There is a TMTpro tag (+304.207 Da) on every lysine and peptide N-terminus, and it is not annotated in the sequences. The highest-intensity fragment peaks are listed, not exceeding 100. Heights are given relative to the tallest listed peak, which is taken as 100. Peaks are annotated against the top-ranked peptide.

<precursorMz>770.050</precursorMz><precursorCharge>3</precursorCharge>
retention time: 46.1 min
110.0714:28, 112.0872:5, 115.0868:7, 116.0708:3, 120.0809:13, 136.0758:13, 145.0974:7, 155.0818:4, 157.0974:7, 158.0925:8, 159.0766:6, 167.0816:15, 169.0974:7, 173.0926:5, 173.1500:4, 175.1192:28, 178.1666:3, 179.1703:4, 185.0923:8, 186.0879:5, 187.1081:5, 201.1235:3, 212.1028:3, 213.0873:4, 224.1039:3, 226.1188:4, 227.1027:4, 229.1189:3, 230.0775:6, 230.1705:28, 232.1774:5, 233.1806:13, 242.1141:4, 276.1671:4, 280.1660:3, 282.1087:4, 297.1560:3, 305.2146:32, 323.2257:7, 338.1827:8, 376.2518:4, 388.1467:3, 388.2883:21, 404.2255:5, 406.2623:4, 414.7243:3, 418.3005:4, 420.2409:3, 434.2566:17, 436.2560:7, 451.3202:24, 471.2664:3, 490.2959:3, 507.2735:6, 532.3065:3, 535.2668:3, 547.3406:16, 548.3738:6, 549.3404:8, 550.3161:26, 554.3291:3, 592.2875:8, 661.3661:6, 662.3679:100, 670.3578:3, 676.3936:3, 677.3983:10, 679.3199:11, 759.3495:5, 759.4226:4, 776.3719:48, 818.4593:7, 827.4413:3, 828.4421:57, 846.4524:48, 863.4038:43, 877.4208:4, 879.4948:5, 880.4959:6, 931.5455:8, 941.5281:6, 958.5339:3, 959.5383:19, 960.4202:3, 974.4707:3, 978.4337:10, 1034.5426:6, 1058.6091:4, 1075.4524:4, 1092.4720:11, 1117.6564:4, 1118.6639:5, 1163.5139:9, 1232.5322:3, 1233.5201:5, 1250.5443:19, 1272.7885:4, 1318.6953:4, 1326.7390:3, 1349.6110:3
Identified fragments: 112.0872 is imm. R-NH3 | 157.0974 is int PS-CO | 158.0925 is y1-NH3 | 159.0766 is int SA | 167.0816 is int PS-H2O | 169.0974 is int VS-H2O | 175.1192 is y1 | 185.0923 is int PS | 186.0879 is int AN | 187.1081 is int VS | 201.1235 is int SL | 213.0873 is int DP | 224.1039 is int PSG-H2O | 229.1189 is int LD | 230.0775 is int ND | 242.1141 is int PSG | 276.1671 is y2 | 305.2146 is cleaved tag | 388.1467 is int SAND | 404.2255 is y3 | 406.2623 is a1 | 434.2566 is b1 | 535.2668 is y4 | 547.3406 is b2 | 592.2875 is y5 | 662.3679 is b3 | 679.3199 is y6 | 759.3495 is y7-NH3 | 759.4226 is b4 | 776.3719 is y7 | 818.4593 is a5 | 828.4421 is b5-H2O | 846.4524 is b5 | 863.4038 is y8 | 931.5455 is a6 | 941.5281 is b6-H2O | 959.5383 is b6 | 960.4202 is y9-H2O | 978.4337 is y9 | 1058.6091 is b7 | 1075.4524 is y10-NH3 | 1092.4720 is y10 | 1163.5139 is y11 | 1232.5322 is y12-H2O | 1233.5201 is y12-NH3 | 1250.5443 is y12 | 1349.6110 is y13
Proposed peptide: ELDPSLVSANDSPSGMQTR, near certain
Explained intensity: 63%
Cleavages seen: 18 of 18
Taxon: Homo sapiens
Observed mass: 2307.128 Da
Stretches of unproven order: none

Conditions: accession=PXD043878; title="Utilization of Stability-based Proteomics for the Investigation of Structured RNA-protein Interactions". This sample is of Homo sapiens origin. The sample: strain: LNCaP; material: nuclear lysate. Digest: trypsin. Precursors were fragmented using HCD; instrument: Orbitrap Exploris 480.